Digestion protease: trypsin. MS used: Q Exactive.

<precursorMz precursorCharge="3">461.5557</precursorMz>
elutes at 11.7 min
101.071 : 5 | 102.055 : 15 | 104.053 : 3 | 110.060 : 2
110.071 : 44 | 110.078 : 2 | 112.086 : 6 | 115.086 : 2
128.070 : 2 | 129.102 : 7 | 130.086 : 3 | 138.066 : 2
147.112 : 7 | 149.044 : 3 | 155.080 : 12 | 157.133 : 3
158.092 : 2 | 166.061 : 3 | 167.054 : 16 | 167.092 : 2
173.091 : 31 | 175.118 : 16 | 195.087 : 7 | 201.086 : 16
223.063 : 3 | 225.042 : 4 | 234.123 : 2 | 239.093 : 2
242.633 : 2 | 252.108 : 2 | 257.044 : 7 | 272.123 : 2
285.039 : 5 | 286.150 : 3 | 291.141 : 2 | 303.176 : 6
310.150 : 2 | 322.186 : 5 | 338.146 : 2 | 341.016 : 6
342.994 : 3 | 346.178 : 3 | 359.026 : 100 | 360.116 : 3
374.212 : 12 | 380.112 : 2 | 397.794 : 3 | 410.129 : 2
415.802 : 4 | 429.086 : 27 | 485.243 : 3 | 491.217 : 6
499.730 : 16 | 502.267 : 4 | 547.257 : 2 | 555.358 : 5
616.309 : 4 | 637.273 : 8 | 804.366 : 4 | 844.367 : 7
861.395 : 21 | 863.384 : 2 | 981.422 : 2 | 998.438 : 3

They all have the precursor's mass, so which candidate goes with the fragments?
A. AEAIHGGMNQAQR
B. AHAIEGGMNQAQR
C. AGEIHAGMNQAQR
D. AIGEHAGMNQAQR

Chosen: A (AEAIHGGMNQAQR). Matching the b and y ions to the spectrum gives 10 for A, 7 for B, 6 for C and 6 for D.

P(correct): 0.99
Interpreted peaks:
imm Q	101.071
imm E	102.055
imm M	104.053
imm H	110.071
imm R-NH3	112.086
y1-NH3	158.092
a2	173.091
y1	175.118
b2	201.086
HGG internal	252.108
b3	272.123
y2-NH3	286.150
y2	303.176
AIH internal	322.186
y3	374.212
y4-NH3	485.243
y9-NH3++	491.217
y9++	499.730
y4	502.267
y5	616.309
y7	804.366
y8-NH3	844.367
y8	861.395
b9-H2O	863.384
y9-NH3	981.422